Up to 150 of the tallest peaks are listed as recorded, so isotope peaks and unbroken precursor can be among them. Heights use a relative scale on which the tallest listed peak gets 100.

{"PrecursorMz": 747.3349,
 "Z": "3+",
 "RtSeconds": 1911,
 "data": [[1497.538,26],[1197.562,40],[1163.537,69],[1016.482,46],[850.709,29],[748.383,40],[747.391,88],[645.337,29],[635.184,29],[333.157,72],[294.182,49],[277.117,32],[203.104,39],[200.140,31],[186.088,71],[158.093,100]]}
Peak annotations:
- y2, 294.182
- y5, 645.337
- y8, 1016.482
- b2, 186.088
- b3, 333.157
- a2, 158.093
- int(FE), 277.117
Match: NAFETEDGNVFEQNHDVFK
Conf.: 0.90
Other possibilities: n/a
PTMs: none
Molecular formula: C98H138N26O35
Monoisotopic mass: 2238.9818 Da
Error: +0.5 ppm
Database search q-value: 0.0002
Neutral mass: 2238.983 Da
Order not fixed by the main ion series: N1-A2, E4-F11, E12-N14, H15-V17, F18-K19

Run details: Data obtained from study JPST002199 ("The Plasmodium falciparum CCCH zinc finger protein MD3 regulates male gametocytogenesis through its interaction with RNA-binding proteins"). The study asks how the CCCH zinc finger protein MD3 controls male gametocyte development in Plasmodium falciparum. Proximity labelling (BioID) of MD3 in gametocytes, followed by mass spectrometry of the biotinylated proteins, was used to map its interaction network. Protease for the digest: trypsin. MS/MS fragmentation: HCD.